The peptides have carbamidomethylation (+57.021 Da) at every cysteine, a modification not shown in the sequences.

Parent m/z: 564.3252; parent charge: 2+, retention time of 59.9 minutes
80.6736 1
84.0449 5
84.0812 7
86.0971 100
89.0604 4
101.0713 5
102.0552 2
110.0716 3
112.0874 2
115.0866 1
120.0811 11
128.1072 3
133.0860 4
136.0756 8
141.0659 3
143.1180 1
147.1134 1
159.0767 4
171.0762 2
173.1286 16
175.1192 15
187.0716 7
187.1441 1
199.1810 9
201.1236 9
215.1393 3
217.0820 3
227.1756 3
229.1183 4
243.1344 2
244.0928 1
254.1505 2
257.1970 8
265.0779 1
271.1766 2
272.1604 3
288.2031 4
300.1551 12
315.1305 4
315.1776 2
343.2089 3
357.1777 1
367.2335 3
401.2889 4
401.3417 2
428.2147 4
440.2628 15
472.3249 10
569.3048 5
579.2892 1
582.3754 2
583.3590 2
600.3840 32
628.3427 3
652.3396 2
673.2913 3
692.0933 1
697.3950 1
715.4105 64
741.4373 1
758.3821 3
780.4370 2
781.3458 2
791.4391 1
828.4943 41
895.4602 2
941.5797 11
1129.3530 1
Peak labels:
175.1192	y1
288.2031	y2
401.2889	y3
472.3249	y4
600.3840	y5
715.4105	y6
828.4943	y7
941.5797	y8
187.0716	b2
300.1551	b3
271.1766	y2-NH3
583.3590	y5-NH3
697.3950	y6-H2O
159.0767	a2
272.1604	a3
199.1810	LL-CO internal
201.1236	DL-CO internal
227.1756	LL internal
229.1183	DL internal
244.0928	DQ internal
315.1305	DQA internal
357.1777	LDQ internal
428.2147	LDQA internal
84.0449	immonium Q-NH3
86.0971	immonium L/I
101.0713	immonium Q
112.0874	immonium R-NH3
Likeliest peptide: ADLLDQALLR (prob. 99%)
Monoisotopic mass: 1126.6346 Da
Mass error: +1.1 ppm
Matched intensity: 72%
Cleavages seen: 8 of 9
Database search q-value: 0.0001

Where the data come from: The origin of the sample is Schistosoma mansoni. Conditions of this sample: material: esophageal fragment; time: adult, 45 days after mouse infection. Proteolytic enzyme: trypsin.